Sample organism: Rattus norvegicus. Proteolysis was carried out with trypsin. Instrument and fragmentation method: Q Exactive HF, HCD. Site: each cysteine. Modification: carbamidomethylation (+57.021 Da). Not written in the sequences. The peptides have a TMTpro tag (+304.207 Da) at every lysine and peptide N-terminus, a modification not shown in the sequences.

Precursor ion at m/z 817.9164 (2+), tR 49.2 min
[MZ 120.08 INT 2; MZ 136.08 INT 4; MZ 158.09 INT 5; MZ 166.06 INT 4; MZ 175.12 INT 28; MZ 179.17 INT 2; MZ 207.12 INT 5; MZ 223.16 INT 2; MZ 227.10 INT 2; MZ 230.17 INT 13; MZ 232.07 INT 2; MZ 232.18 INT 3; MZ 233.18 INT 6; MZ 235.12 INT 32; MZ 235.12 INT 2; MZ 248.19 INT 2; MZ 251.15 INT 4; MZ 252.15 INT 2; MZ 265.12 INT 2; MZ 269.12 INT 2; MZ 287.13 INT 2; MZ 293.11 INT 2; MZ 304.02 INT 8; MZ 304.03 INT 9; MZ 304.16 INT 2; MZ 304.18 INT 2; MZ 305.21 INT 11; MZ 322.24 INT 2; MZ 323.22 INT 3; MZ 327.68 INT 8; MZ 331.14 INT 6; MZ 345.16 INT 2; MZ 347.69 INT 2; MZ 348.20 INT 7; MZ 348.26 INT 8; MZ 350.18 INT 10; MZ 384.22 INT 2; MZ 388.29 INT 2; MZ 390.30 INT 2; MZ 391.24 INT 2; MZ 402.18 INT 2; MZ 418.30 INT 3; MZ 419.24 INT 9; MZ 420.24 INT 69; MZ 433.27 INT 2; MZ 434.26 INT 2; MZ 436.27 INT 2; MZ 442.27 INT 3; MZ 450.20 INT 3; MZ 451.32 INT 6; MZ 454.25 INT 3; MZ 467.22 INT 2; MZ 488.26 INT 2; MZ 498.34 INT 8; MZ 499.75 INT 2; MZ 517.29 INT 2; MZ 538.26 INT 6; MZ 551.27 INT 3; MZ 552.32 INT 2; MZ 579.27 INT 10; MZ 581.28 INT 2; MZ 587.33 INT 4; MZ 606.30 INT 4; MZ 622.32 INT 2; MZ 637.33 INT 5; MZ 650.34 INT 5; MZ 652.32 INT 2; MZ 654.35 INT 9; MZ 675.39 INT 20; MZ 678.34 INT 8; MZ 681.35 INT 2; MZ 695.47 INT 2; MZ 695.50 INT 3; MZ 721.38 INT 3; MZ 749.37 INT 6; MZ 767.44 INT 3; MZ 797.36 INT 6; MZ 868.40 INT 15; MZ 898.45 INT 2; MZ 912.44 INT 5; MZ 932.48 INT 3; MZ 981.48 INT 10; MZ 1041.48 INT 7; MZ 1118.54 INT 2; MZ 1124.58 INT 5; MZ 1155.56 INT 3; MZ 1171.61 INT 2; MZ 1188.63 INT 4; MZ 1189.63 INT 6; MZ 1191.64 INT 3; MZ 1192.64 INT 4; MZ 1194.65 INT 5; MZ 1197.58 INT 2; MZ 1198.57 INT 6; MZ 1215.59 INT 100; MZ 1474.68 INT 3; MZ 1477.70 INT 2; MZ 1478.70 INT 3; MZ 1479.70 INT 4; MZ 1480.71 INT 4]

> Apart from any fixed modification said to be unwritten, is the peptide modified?
Nope.

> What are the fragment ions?
136.08	imm. Y
158.09	y(1)-NH3
175.12	y(1)
207.12	int(PH-CO)
223.16	int(HL-CO)
232.07	int(AC)
235.12	int(PH)
251.15	int(HL)
265.12	int(YE-CO)
287.13	y(2)-NH3
293.11	int(YE)
304.16	y(2)
305.21	intact tag
331.14	int(ACV)
345.16	int(LAC)
348.20	int(PHL)
402.18	int(ACVA)
419.24	int(PHLA)
420.24	b(1)
450.20	y(3)-NH3
467.22	y(3)
499.75	b(6)^2+
517.29	b(2)
538.26	y(4)
579.27	int(PHLAC)
637.33	y(5)
654.35	b(3)
678.34	int(PHLACV)
767.44	b(4)
797.36	y(6)
868.40	y(7)
981.48	y(8)
1118.54	y(9)
1197.58	y(10)-H2O
1198.57	y(10)-NH3
1215.59	y(10)

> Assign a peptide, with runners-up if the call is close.
DPHLACVAYER
Match confidence: 99%

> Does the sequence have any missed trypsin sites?
No.